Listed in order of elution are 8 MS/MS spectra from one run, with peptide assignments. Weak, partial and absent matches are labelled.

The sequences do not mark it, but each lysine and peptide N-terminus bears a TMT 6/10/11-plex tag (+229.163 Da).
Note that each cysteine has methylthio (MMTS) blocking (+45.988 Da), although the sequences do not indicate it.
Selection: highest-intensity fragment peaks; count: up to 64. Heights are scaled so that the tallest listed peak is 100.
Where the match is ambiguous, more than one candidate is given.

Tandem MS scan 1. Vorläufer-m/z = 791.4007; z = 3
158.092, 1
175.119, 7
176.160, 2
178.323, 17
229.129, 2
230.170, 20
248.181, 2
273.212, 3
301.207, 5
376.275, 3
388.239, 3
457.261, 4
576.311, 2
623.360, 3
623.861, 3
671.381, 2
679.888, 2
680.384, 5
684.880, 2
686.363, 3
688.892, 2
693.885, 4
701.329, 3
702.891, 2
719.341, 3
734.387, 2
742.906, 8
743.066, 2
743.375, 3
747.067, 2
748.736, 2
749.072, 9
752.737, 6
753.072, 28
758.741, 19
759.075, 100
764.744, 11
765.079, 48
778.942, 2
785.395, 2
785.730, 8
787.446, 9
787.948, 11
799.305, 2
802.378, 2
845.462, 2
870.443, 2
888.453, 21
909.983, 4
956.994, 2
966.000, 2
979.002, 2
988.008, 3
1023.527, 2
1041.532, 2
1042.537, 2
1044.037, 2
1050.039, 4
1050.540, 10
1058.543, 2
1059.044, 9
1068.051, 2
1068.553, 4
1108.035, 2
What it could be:
#1 ASS(ph)EDTLNKPGSASSGVAR	85%
#2 ASSEDT(ph)LNKPGSASSGVAR	10%
Monoisotopic mass: 2371.1786 Da
Protein match: Cytospin-B (Specc1, Q5SXY1)
Peak labels, assuming the first: 175.119 (y1 +R), 576.311 (y6), 888.453 (y10), 623.360 (y11²⁺ +K), 680.384 (y12²⁺ +N), 787.446 (y14²⁺ +TL), 301.207 (b1 +A), 388.239 (b2 +S), 799.305 (b5 +S(ph)ED), 158.092 (y1-NH3), 229.129 (y2-NH3), 870.443 (y10-H2O), 671.381 (y12-H2O²⁺), 457.261 (b3-H3PO4), 701.329 (b5-H3PO4), 802.378 (b6-H3PO4), 693.885 (b9-H3PO4²⁺), 273.212 (a1), 758.741 (precursor-H3PO4³⁺), 785.395 (precursor-H2O³⁺), 785.730 (precursor-NH3³⁺), 230.170 (intact tag), 623.861 (y11²⁺+i), 787.948 (y14²⁺+i)

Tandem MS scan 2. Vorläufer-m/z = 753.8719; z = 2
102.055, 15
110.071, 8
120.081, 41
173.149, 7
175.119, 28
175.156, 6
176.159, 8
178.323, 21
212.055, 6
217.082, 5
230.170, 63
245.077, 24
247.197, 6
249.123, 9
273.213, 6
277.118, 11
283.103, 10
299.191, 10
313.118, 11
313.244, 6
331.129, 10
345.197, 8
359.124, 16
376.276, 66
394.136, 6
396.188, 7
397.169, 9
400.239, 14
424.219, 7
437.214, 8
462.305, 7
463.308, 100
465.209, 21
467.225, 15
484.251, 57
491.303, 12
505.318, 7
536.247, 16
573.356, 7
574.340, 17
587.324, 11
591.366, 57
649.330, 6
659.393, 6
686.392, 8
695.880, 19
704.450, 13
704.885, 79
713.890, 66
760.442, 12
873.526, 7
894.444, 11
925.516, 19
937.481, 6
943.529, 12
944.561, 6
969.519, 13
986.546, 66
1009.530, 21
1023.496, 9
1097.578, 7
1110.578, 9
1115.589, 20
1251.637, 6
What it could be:
#1 S(ph)TPSLVEPPDR	99%
Monoisotopic mass: 1505.7330 Da
Protein match: A-kinase anchor protein 6 (Akap6, Q2VEB4)
Peak labels: 175.119 (y1 +R), 484.251 (y4 +PPD), 1009.530 (y9), 1110.578 (y10 +T), 397.169 (b1 +S(ph)), 894.444 (b6), 1023.496 (b7 +E), 467.225 (y4-NH3), 400.239 (b2-H3PO4), 925.516 (b7-H3PO4), 704.885 (precursor-H3PO4²⁺), 102.055 (immonium E), 230.170 (intact tag)

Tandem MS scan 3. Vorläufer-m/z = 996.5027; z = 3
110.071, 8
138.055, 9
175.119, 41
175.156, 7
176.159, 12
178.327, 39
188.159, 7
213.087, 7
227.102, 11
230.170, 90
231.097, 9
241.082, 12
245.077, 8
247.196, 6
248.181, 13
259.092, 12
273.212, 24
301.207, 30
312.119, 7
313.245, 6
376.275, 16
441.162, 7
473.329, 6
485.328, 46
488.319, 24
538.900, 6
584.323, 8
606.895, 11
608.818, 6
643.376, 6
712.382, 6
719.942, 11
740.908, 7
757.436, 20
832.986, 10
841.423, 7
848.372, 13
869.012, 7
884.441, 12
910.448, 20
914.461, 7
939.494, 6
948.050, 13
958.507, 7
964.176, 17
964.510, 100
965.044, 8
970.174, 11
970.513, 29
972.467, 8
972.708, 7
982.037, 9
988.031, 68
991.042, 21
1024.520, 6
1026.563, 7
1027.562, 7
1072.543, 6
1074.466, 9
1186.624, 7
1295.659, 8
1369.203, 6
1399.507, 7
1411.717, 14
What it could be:
#1 APGEQES(ph)PKNPEIASHSSDSLLR	90%
Monoisotopic mass: 2986.4803 Da
Protein match: Cardiac-enriched FHL2-interacting protein (CEFIP, D3Z1D3)
Peak labels: 175.119 (y1 +R), 488.319 (y4 +SLL), 914.461 (y8), 1072.543 (y10 +AS), 1411.717 (y13 +PEI), 301.207 (b1 +A), 584.323 (b4 +PGE), 712.382 (b5 +Q), 841.423 (b6 +E), 910.448 (b7-H3PO4), 273.212 (a1), 110.071 (immonium H), 230.170 (intact tag)

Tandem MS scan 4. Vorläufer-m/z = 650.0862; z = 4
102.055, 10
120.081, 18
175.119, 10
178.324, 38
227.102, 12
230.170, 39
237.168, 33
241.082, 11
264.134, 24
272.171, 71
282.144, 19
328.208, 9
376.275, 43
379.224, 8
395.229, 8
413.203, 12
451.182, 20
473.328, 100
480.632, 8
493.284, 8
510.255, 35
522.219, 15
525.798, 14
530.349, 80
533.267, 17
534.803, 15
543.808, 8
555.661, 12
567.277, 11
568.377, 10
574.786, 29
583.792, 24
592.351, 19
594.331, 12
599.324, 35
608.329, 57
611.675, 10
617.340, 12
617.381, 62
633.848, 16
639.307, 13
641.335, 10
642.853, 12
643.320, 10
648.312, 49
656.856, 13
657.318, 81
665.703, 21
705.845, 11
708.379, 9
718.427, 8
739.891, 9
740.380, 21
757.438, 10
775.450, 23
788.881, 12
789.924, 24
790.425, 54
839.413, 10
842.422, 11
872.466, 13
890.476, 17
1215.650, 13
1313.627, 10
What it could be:
#1 RLSS(ph)VSGSTEPPSLDGTSGPK	55%
#2 RLS(ph)SVSGSTEPPSLDGTSGPK	30%
#3 RLSSVS(ph)GSTEPPSLDGTSGPK	10%
#4 RLSSVSGS(ph)TEPPSLDGTSGPK	5%
Protein match: Caskin-2 (Caskin2, Q8VHK1)
Peak labels, assuming the first: 376.275 (y1 +K), 473.328 (y2 +P), 237.168 (y2²⁺), 530.349 (y3 +G), 617.381 (y4 +S), 718.427 (y5 +T), 775.450 (y6 +G), 890.476 (y7 +D), 594.331 (y10²⁺ +PSL), 642.853 (y11²⁺ +P), 1313.627 (b10), 657.318 (b10²⁺), 705.845 (b11²⁺ +P), 757.438 (y6-H2O), 379.224 (y6-H2O²⁺), 872.466 (y7-H2O), 633.848 (y11-H2O²⁺), 568.377 (b3-H2O), 328.208 (b4-H3PO4²⁺), 493.284 (b8-H3PO4²⁺), 533.267 (b8-H2O²⁺), 543.808 (b9-H3PO4²⁺), 583.792 (b9-H2O²⁺), 1215.650 (b10-H3PO4), 608.329 (b10-H3PO4²⁺), 648.312 (b10-H2O²⁺), 656.856 (b11-H3PO4²⁺), 788.881 (b13-H2O²⁺), 227.102 (int. EP), 264.134 (int. PPS-H2O), 282.144 (int. PPS), 395.229 (int. PPSL), 413.203 (int. PSLD), 510.255 (int. PPSLD), 567.277 (int. PPSLDG), 102.055 (immonium E), 230.170 (intact tag)

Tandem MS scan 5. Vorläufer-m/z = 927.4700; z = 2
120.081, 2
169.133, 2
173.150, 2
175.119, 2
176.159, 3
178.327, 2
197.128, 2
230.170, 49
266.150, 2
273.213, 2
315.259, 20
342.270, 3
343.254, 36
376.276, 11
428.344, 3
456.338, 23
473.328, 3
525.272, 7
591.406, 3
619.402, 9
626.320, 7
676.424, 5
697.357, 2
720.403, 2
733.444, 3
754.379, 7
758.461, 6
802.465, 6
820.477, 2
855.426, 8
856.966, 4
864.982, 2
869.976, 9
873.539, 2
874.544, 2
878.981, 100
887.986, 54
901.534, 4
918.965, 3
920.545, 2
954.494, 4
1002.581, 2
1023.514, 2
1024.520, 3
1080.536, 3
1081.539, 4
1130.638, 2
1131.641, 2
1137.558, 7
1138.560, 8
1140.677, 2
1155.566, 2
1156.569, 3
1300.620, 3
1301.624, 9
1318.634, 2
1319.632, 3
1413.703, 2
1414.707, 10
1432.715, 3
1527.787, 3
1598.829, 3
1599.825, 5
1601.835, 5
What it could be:
#1 IIYGGS(ph)VTGATCK	99%
Monoisotopic mass: 1852.9234 Da
Protein match: Triosephosphate isomerase (Tpi1, P17751)
Peak labels: 376.276 (y1 +K), 525.272 (y2 +C), 626.320 (y3 +T), 697.357 (y4 +A), 754.379 (y5 +G), 855.426 (y6 +T), 954.494 (y7 +V), 343.254 (b1 +I), 456.338 (b2 +I), 619.402 (b3 +Y), 676.424 (b4 +G), 733.444 (b5 +G), 1023.514 (y8-H3PO4), 1080.536 (y9-H3PO4), 1137.558 (y10-H3PO4), 1300.620 (y11-H3PO4), 1413.703 (y12-H3PO4), 802.465 (b6-H3PO4), 901.534 (b7-H3PO4), 1002.581 (b8-H3PO4), 1130.638 (b10-H3PO4), 315.259 (a1), 428.344 (a2), 591.406 (a3), 230.170 (intact tag), 1024.520 (y8-H3PO4+i), 1081.539 (y9-H3PO4+i), 1138.560 (y10-H3PO4+i)

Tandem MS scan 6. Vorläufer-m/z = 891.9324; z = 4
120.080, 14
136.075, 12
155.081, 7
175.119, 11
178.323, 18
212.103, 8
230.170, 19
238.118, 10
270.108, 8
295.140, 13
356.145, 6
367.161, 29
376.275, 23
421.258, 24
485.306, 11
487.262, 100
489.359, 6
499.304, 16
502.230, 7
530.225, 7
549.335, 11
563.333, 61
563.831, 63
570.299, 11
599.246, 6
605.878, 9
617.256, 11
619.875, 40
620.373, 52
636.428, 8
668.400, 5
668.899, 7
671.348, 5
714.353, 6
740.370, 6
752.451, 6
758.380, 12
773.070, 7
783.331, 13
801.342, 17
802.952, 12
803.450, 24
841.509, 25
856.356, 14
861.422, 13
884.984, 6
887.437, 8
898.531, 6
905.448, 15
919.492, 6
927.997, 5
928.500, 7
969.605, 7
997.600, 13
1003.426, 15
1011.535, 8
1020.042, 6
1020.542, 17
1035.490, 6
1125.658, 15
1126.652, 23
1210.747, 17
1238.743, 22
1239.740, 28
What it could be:
#1 RVALGDGVQLPPGDYSTT(ph)PGGTLFSTT(ph)PGGTR	55%
#2 RVALGDGVQLPPGDYST(ph)TPGGTLFSTT(ph)PGGTR	20%
#3 RVALGDGVQLPPGDYS(ph)TTPGGTLFSTT(ph)PGGTR	5%
Peak labels, assuming the first: 175.119 (y1 +R), 487.262 (y5), 856.356 (y8 +STT(ph)), 1003.426 (y9 +F), 841.509 (b6), 421.258 (b6²⁺), 898.531 (b7 +G), 997.600 (b8 +V), 499.304 (b8²⁺), 1125.658 (b9 +Q), 563.333 (b9²⁺), 1238.743 (b10 +L), 619.875 (b10²⁺), 668.400 (b11²⁺ +P), 802.952 (b14²⁺ +PGD), 927.997 (b16²⁺ +YS), 570.299 (y6-H3PO4), 671.348 (y7-H3PO4), 758.380 (y8-H3PO4), 905.448 (y9-H3PO4), 919.492 (b16-NH3²⁺), 1020.042 (b18-H3PO4²⁺), 969.605 (a8), 1210.747 (a10), 155.081 (int. PG), 212.103 (int. PGG), 270.108 (int. PGD), 367.161 (int. PPGD), 530.225 (int. PPGDY), 617.256 (int. PPGDYS), 120.080 (immonium F), 136.075 (immonium Y), 230.170 (intact tag), 563.831 (b9²⁺+i), 620.373 (b10²⁺+i), 668.899 (b11²⁺+i), 928.500 (b16²⁺+i), 1239.740 (b10+i)

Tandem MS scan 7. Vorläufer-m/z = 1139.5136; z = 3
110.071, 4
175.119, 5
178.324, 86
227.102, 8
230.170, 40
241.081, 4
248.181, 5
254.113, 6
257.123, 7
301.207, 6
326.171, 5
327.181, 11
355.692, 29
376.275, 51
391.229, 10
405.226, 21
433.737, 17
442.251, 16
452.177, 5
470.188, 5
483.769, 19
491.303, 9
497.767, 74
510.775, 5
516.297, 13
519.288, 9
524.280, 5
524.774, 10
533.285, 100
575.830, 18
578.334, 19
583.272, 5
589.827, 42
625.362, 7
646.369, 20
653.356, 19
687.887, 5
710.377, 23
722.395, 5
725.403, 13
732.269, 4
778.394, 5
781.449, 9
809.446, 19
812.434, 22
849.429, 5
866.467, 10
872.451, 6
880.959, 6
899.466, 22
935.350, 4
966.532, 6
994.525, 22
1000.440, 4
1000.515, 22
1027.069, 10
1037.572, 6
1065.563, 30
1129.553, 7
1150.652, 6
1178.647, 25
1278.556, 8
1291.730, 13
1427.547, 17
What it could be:
#1 ATNHGVGQAILT(ph)STESLCCETSSFSDK	65%
#2 ATNHGVGQAILTS(ph)TESLCCETSSFSDK	15%
#3 ATNHGVGQAILTSTES(ph)LCCETSSFSDK	10%
#4 ATNHGVGQAILTST(ph)ESLCCETSSFSDK	5%
Protein match: Perilipin-4 (Plin4, O88492)
Peak labels, assuming the first: 376.275 (y1 +K), 491.303 (y2 +D), 578.334 (y3 +S), 725.403 (y4 +F), 812.434 (y5 +S), 899.466 (y6 +S), 1000.515 (y7 +T), 1129.553 (y8 +E), 1278.556 (y9 +C), 1427.547 (y10 +C), 301.207 (b1 +A), 516.297 (b3 +TN), 653.356 (b4 +H), 327.181 (b4²⁺), 710.377 (b5 +G), 355.692 (b5²⁺), 809.446 (b6 +V), 405.226 (b6²⁺), 866.467 (b7 +G), 433.737 (b7²⁺), 994.525 (b8 +Q), 497.767 (b8²⁺), 1065.563 (b9 +A), 533.285 (b9²⁺), 1178.647 (b10 +I), 589.827 (b10²⁺), 1291.730 (b11 +L), 646.369 (b11²⁺), 524.280 (b9-H2O²⁺), 524.774 (b9-NH3²⁺), 687.887 (b12-H3PO4²⁺), 625.362 (a4), 781.449 (a6), 966.532 (a8), 1037.572 (a9), 1150.652 (a10), 257.123 (int. GQA), 110.071 (immonium H), 230.170 (intact tag)

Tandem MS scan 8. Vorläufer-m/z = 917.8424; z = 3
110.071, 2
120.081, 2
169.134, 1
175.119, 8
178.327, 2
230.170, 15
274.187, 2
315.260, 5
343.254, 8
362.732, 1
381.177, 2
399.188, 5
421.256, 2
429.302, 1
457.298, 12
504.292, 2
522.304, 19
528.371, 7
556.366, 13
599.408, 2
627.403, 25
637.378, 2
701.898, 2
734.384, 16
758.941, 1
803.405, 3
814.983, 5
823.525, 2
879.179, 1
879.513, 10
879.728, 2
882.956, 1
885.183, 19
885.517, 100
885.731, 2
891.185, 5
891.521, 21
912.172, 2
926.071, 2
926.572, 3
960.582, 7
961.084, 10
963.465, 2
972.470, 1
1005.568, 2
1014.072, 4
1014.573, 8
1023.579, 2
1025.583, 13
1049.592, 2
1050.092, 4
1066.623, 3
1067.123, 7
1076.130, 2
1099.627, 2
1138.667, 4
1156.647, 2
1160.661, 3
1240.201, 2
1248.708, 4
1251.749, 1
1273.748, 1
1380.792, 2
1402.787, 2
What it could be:
#1 LNVAPVSDIIEIKS(ph)PDTFVR	99%
Monoisotopic mass: 2750.5025 Da
Protein match: Electron transfer flavoprotein subunit alpha, mitochondrial (Etfa, Q99LC5)
Peak labels: 175.119 (y1 +R), 274.187 (y2 +V), 421.256 (y3 +F), 522.304 (y4 +T), 734.384 (y6 +PD), 343.254 (b1 +L), 457.298 (b2 +N), 556.366 (b3 +V), 627.403 (b4 +A), 823.525 (b6 +PV), 1025.583 (b8 +SD), 1138.667 (b9 +I), 1251.749 (b10 +I), 1380.792 (b11 +E), 926.071 (b13²⁺ +IK), 504.292 (y4-H2O), 803.405 (y7-H3PO4), 1160.661 (y8-H3PO4), 1273.748 (y9-H3PO4), 637.378 (y9-H3PO4²⁺), 1402.787 (y10-H3PO4), 701.898 (y10-H3PO4²⁺), 814.983 (y12-H3PO4²⁺), 1014.072 (y16-H3PO4²⁺), 960.582 (b14-H3PO4²⁺), 1049.592 (b15-NH3²⁺), 1066.623 (b16-H3PO4²⁺), 315.260 (a1), 429.302 (a2), 528.371 (a3), 599.408 (a4), 885.183 (precursor-H3PO4³⁺), 912.172 (precursor-NH3³⁺), 399.188 (int. PVSD), 120.081 (immonium F), 230.170 (intact tag), 926.572 (b13²⁺+i), 961.084 (b14-H3PO4²⁺+i), 1014.573 (y16-H3PO4²⁺+i), 1050.092 (b15-NH3²⁺+i), 1067.123 (b16-H3PO4²⁺+i)

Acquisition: The sample originates from Mus musculus. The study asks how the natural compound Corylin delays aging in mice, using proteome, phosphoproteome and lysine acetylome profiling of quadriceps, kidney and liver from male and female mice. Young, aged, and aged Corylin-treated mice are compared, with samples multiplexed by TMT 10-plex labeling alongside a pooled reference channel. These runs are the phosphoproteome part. Recorded for this sample: strain: C57BL/6J; material: quadriceps muscle; extract: TiO2 phosphopeptide enrichment (acetyl-lysine flow-through); sex: male; mixed groups: young, aged, aged + Corylin, pooled reference. Proteolysis: trypsin. MS/MS acquired on Orbitrap Fusion Lumos.